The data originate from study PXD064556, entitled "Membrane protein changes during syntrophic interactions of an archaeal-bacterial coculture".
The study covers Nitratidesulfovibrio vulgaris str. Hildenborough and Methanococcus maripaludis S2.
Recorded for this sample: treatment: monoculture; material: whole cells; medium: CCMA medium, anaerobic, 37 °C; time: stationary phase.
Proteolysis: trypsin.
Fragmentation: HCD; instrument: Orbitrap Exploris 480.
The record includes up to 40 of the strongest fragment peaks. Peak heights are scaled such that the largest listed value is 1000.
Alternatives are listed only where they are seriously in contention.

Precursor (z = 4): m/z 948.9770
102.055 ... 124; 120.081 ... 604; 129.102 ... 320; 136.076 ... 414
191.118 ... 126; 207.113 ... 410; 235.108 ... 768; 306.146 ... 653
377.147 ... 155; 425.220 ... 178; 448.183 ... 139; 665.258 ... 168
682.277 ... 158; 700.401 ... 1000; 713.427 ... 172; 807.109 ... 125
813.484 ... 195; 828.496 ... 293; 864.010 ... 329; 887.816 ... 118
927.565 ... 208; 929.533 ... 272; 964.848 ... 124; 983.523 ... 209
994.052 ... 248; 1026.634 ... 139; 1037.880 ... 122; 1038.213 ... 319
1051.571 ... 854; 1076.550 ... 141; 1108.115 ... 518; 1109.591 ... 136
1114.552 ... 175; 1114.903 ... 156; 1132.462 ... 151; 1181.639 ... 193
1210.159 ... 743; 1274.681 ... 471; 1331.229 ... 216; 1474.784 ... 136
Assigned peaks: 700.40 y8, 828.50 y9, 927.57 y10, 1026.63 y11, 713.43 y15²⁺, 813.48 y17²⁺, 864.01 y18²⁺, 929.53 y19²⁺, 994.05 y20²⁺, 1051.57 y21²⁺, 1108.12 y22²⁺, 1181.64 y23²⁺, 1210.16 y24²⁺, 807.11 y24³⁺, 1274.68 y25²⁺, 1331.23 y26²⁺, 887.82 y26³⁺, 1474.78 y29²⁺, 983.52 y29³⁺, 1037.88 y30³⁺, 235.11 b2, 306.15 b3, 682.28 b6, 1132.46 b10, 129.10 y1-H2O, 665.26 b6-NH3, 207.11 a2, 377.15 FND internal, 448.18 AFND internal, 102.06 immonium E, 120.08 immonium F, 136.08 immonium Y, 1038.21 y30³⁺+i
Assignment: YAAFNDYGTELEGFIDEMTSLGKDVVVKPAGLTGGK
Confidence: very high, 99%
Runners-up: none close
PTMs: none; Error: +4.9 ppm; Intensity explained: 91%; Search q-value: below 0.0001; Protein: Phosphoribosylamine--glycine ligase (purD, Q6M079); Protein positions: 123-158; Organism: Methanococcus maripaludis; Order taken from the database: Y1-A2, F4-D6, G8-E10, S20-L21, G22-V25, P29-K36